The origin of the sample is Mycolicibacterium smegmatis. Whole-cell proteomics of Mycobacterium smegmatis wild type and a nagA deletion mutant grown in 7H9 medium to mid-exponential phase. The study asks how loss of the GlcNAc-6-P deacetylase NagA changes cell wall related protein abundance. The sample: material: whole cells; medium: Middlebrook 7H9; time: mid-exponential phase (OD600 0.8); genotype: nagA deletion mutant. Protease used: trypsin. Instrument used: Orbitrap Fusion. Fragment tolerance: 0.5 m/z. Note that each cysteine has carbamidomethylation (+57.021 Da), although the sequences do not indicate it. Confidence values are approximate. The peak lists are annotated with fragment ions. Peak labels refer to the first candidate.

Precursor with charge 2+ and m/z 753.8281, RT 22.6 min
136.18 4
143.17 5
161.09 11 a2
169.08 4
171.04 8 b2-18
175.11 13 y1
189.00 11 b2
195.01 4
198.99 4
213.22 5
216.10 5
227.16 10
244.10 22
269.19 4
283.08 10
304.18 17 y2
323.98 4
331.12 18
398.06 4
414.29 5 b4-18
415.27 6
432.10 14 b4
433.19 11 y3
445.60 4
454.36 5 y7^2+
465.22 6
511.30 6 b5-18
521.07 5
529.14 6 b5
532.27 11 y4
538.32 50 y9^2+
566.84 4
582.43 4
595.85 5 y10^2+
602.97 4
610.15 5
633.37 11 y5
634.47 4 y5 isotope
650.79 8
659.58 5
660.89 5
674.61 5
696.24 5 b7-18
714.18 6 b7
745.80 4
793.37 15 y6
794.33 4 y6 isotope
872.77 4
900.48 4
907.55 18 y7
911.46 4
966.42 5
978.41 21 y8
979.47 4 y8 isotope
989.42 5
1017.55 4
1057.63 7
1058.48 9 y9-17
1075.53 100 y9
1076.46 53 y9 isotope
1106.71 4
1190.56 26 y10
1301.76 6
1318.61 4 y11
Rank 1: TSQDPANCTVEER [high, 99%]
Modifications: only the fixed ones; Protein match: Anti-sigma factor antagonist (MSMEG_6127, A0R5B0); Protein positions: 2-14; Organism: Mycolicibacterium smegmatis